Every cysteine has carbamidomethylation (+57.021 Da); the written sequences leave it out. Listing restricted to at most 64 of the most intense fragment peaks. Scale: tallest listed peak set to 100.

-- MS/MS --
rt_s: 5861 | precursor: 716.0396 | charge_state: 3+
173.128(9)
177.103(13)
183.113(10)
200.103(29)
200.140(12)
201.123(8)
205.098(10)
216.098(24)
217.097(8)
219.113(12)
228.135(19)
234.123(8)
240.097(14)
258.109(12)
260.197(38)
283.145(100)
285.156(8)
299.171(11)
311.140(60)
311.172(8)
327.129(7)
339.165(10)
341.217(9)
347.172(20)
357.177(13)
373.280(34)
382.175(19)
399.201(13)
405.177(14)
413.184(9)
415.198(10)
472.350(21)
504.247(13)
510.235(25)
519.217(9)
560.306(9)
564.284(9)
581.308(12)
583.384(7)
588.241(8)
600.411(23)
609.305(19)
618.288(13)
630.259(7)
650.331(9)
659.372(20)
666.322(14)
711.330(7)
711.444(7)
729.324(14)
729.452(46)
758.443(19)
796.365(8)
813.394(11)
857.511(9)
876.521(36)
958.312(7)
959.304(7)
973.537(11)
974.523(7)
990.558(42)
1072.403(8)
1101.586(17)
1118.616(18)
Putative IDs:
1) YFAQVGFSQQNFEQVILK: very high
Modified residues: none | Precursor mass error: +3.5 ppm | Bond coverage: 14 of 17 | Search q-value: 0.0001 | Observed mass: 2145.097 Da | Order not shown by the fragments: Y1-F2, S8-Q9, L17-K18
Explained peaks: y2 at 260.197, y3 at 373.280, y4 at 472.350, y5 at 600.411, y6 at 729.452, y7 at 876.521, y8 at 990.558, y9 at 1118.616, b2 at 311.140, b3 at 382.175, b4 at 510.235, b5 at 609.305, b6 at 666.322, b7 at 813.394, y5-NH3 at 583.384, y6-H2O at 711.444, y8-NH3 at 973.537, y9-NH3 at 1101.586, b7-NH3 at 796.365, a2 at 283.145, a5 at 581.308, internal GF-CO at 177.103, internal AQ at 200.103, internal QV-CO at 200.140, internal GF at 205.098, internal SQ at 216.098, internal FA at 219.113, internal QV at 228.135, internal EQ-H2O at 240.097, internal EQ at 258.109, internal QVG at 285.156, internal AQV at 299.171, internal EQV-H2O at 339.165, internal QVI at 341.217, internal FAQ at 347.172, internal EQV at 357.177, internal FEQ at 405.177, internal FEQV at 504.247, internal QNFE at 519.217

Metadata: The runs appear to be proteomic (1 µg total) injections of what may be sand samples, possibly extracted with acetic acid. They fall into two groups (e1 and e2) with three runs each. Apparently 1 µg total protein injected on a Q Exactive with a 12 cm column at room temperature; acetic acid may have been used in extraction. The protease used was trypsin. Fragmentation was done with HCD.